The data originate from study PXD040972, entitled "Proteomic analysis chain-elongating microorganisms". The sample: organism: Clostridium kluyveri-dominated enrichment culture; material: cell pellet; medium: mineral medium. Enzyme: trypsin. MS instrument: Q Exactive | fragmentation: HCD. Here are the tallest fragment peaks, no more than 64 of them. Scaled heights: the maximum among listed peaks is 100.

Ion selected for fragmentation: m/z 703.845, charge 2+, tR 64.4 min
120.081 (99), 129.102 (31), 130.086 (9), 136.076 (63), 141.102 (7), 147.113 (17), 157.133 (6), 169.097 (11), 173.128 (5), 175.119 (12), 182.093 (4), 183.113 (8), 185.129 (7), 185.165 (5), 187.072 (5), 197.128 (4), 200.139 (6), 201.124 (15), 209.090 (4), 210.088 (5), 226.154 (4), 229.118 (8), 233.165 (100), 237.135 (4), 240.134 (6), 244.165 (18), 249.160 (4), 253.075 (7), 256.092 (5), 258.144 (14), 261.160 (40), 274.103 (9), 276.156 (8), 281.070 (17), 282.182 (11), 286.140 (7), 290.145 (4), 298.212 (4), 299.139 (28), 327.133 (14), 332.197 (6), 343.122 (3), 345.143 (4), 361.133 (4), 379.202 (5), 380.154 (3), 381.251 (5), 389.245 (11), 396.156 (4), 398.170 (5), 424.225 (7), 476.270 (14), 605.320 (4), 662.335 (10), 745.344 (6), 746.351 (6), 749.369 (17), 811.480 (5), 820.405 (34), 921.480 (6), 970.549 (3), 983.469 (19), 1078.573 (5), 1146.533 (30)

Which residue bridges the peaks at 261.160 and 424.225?
Observed difference: 163.065. Matching residue: tyrosine (Y). Residue mass: 163.063.

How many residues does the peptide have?
Residue count: 12.

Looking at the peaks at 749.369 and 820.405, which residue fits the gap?
The spacing of 71.036 matches alanine (A), whose residue mass is 71.037.

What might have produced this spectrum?
  FIYYASGESIEK (firm)

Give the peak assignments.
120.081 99 F immonium
129.102 31 y_1-H2O
130.086 9 y_1-NH3
136.076 63 Y immonium
141.102 7 ?
147.113 17 y_1
157.133 6 ?
169.097 11 ?
173.128 5 internal-SI-CO
175.119 12 ?
182.093 4 ?
183.113 8 internal-SI-H2O
185.129 7 ?
185.165 5 ?
187.072 5 internal-GE
197.128 4 ?
200.139 6 ?
201.124 15 internal-SI
209.090 4 ?
210.088 5 ?
226.154 4 ?
229.118 8 ?
233.165 100 a_2
237.135 4 ?
240.134 6 ?
244.165 18 ?
249.160 4 ?
253.075 7 ?
256.092 5 internal-SGE-H2O
258.144 14 y_2-H2O
261.160 40 b_2
274.103 9 internal-SGE
276.156 8 y_2
281.070 17 ?
282.182 11 ?
286.140 7 ?
290.145 4 ?
298.212 4 ?
299.139 28 internal-YY-CO
327.133 14 internal-YY
332.197 6 ?
343.122 3 ?
345.143 4 internal-ASGE
361.133 4 internal-SGES
379.202 5 ?
380.154 3 ?
381.251 5 ?
389.245 11 y_3
396.156 4 ?
398.170 5 internal-YYA
424.225 7 b_3
476.270 14 y_4
605.320 4 y_5
662.335 10 y_6
745.344 6 ?
746.351 6 ?
749.369 17 y_7
811.480 5 ?
820.405 34 y_8
921.480 6 ?
970.549 3 ?
983.469 19 y_9
1078.573 5 ?
1146.533 30 y_10

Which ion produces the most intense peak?
The ion observed at m/z 233.165 is a_2. It represents the first 2 residues (FI), charge 1+, minus CO.

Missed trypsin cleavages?
There are none.

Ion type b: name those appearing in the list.
b2 and b3.